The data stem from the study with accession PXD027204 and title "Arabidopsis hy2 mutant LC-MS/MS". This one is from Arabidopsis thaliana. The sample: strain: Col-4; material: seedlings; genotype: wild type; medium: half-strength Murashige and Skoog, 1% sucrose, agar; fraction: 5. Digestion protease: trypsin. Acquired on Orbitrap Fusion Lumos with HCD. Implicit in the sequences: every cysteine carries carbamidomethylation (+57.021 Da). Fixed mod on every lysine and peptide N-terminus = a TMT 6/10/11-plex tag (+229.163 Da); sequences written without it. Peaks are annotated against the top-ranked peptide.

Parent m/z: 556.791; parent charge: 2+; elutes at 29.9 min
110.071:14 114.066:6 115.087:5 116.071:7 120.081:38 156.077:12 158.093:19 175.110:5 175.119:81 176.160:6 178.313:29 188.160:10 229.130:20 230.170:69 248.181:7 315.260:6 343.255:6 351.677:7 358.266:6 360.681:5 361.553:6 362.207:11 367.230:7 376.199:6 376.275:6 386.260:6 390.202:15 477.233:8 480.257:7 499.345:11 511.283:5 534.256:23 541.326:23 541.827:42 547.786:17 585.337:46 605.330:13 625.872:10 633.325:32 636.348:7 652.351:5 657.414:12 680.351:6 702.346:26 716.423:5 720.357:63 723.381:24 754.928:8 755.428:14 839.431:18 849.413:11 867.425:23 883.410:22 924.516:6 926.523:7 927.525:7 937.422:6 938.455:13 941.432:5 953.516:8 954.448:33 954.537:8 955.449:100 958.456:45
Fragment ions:
175.119,y1 +R
480.257,y4 +SFA
636.348,y6 +GV
723.381,y7 +S
390.202,b1 +C
477.233,b2 +S
534.256,b3 +G
633.325,b4 +V
720.357,b5 +S
867.425,b6 +F
938.455,b7 +A
158.093,y1-NH3
229.130,y2-NH3
376.199,y3-NH3
702.346,b5-H2O
849.413,b6-H2O
362.207,a1
605.330,a4
839.431,a6
547.786,p-H2O²⁺
120.081,immonium F
230.170,cleaved tag
Leading candidate: CSGVSFAR
Conf.: firm, 99%
Competing matches: none found
Molecular formula: C44[13C]4H78N13[15N]O14S; Calculated mass: 1111.5647 Da; Share of listed intensity explained: 48%; Bond coverage: 7 of 7; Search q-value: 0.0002; Observed mass: 1111.567 Da; Order taken from the database: none